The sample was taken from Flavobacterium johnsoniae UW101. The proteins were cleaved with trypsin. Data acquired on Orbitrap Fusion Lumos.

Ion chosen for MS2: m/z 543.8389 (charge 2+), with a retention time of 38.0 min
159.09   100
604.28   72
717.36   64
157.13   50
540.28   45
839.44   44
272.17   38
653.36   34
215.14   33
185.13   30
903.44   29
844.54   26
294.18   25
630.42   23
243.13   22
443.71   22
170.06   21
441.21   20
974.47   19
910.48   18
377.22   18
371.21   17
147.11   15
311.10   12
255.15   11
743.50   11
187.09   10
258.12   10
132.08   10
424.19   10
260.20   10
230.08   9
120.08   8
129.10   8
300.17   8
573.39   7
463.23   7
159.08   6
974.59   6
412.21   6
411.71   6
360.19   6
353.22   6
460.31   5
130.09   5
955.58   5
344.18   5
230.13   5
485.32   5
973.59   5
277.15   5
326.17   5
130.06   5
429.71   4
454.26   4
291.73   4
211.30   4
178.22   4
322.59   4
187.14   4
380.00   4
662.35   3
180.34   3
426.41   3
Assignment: LETLGLSIIK
Chance of being right: 99%
Modifications: none
Calculated mass: 1085.6696 Da
Precursor error: -5.9 ppm
Explained intensity: 18%
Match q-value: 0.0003
Taxon: Flavobacterium johnsoniae
Precursor neutral mass: 1085.663 Da
Annotation:
159.09   100 "unknown"
604.28   72 "unknown"
717.36   64 "unknown"
157.13   50 "unknown"
540.28   45 "unknown"
839.44   44 "unknown"
272.17   38 "unknown"
653.36   34 "unknown"
215.14   33 "a2"
185.13   30 "unknown"
903.44   29 "unknown"
844.54   26 "y8"
294.18   25 "unknown"
630.42   23 "y6"
243.13   22 "b2"
443.71   22 "unknown"
170.06   21 "unknown"
441.21   20 "unknown"
974.47   19 "unknown"
910.48   18 "unknown"
377.22   18 "unknown"
371.21   17 "unknown"
147.11   15 "y1"
311.10   12 "unknown"
255.15   11 "unknown"
743.50   11 "y7"
187.09   10 "unknown"
258.12   10 "unknown"
132.08   10 "unknown"
424.19   10 "unknown"
260.20   10 "y2"
230.08   9 "unknown"
120.08   8 "unknown"
129.10   8 "y1-H2O"
300.17   8 "unknown"
573.39   7 "y5"
463.23   7 "unknown"
159.08   6 "unknown"
974.59   6 "unknown"
412.21   6 "unknown"
411.71   6 "unknown"
360.19   6 "unknown"
353.22   6 "unknown"
460.31   5 "y4"
130.09   5 "y1-NH3"
955.58   5 "y9-H2O"
344.18   5 "b3"
230.13   5 "unknown"
485.32   5 "unknown"
973.59   5 "y9"
277.15   5 "unknown"
326.17   5 "b3-H2O"
130.06   5 "unknown"
429.71   4 "unknown"
454.26   4 "unknown"
291.73   4 "unknown"
211.30   4 "unknown"
178.22   4 "unknown"
322.59   4 "unknown"
187.14   4 "unknown"
380.00   4 "unknown"
662.35   3 "unknown"
180.34   3 "unknown"
426.41   3 "unknown"
Likely co-fragmented peptide: LAWIYM[Oxidation]FK, 2+, precursor 544.28. Ions: 185.13: b2, 294.18: y2, 371.21: b3, 441.21: y3, 604.28: y4, 717.36: y5, 903.44: y6, 974.47: y7